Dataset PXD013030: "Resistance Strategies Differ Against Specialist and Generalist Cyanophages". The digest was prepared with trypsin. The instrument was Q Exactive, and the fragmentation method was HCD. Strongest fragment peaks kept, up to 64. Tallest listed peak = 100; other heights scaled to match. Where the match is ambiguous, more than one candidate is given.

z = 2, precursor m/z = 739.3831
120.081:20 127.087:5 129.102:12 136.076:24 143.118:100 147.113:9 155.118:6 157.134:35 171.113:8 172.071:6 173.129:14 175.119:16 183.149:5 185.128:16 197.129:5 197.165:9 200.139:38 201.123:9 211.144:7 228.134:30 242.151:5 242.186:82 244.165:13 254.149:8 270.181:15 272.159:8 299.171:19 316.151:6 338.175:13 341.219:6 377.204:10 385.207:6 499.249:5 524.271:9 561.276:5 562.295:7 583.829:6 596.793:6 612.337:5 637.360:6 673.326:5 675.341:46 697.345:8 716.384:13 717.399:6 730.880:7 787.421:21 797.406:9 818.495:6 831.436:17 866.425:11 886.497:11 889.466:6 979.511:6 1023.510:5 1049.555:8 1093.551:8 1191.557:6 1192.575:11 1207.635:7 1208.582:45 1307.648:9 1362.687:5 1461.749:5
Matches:
* (+57.02)-LVDNLNDLFTEK (confidence 80%)
* another sequence or form (confidence 20%)
Assigned peaks:
mz,ion
147.113,y1
377.204,y3
524.271,y4
637.360,y5
866.425,y7
979.511,y8
1093.551,y9
1208.582,y10
1307.648,y11
171.113,b1
270.181,b2
385.207,b3
499.249,b4
612.337,b5
129.102,y1-H2O
1191.557,y10-NH3
143.118,a1
242.186,a2
200.139,NL-CO internal
228.134,NL internal
120.081,immonium F